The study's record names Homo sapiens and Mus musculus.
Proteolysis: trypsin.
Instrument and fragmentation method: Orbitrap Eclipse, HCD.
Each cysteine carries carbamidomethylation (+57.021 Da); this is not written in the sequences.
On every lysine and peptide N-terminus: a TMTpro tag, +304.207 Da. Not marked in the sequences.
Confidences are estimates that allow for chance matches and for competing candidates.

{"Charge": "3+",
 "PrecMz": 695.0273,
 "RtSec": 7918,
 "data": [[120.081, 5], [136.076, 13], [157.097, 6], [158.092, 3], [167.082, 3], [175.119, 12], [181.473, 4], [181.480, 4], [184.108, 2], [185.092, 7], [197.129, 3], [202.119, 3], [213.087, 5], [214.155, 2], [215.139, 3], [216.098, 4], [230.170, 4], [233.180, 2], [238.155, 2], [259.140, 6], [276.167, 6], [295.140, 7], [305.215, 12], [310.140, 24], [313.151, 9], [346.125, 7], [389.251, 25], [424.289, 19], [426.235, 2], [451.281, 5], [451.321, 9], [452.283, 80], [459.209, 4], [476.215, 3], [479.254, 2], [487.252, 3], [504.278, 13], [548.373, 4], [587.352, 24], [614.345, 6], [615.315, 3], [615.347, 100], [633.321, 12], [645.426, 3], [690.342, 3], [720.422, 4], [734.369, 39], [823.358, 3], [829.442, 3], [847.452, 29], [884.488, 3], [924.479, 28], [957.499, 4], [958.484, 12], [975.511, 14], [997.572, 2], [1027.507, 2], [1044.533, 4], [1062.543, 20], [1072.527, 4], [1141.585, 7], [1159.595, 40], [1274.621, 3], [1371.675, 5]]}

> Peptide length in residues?
15 residues.

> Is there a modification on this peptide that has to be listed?
The answer is no.

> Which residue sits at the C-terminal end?
R, that is, arginine.

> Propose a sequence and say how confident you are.
FYPPDPSQLTEDITR, probability 99%

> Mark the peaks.
175.119 → y1
276.167 → y2
389.251 → y3
504.278 → y4
633.321 → y5
734.369 → y6
847.452 → y7
975.511 → y8
1062.543 → y9
1159.595 → y10
1274.621 → y11
1371.675 → y12
452.283 → b1
615.347 → b2
924.479 → b5
158.092 → y1-NH3
259.140 → y2-NH3
487.252 → y4-NH3
615.315 → y5-H2O
829.442 → y7-H2O
957.499 → y8-H2O
958.484 → y8-NH3
479.254 → y8-H2O²⁺
1044.533 → y9-H2O
1141.585 → y10-H2O
424.289 → a1
587.352 → a2
157.097 → internal-PS-CO
167.082 → internal-PS-H2O
185.092 → internal-PS
197.129 → internal-LT-H2O
213.087 → internal-PD
215.139 → internal-LT
216.098 → internal-SQ
295.140 → internal-PSQ-H2O
310.140 → internal-PPD
313.151 → internal-PSQ
346.125 → internal-TED
426.235 → internal-PSQL
459.209 → internal-LTED
120.081 → Imm-F
136.076 → Imm-Y
305.215 → tag ion

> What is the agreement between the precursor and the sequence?
The mass error is +0.3 ppm, as the calculated m/z is 695.0271.

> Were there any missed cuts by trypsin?
There are none.

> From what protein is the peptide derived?
Band 4.1-like protein 2 (EPB41L2, O43491, Homo sapiens), residues 296 to 310; it is shared, with other genes numbering 1.

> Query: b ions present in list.
b1, b2 and b5.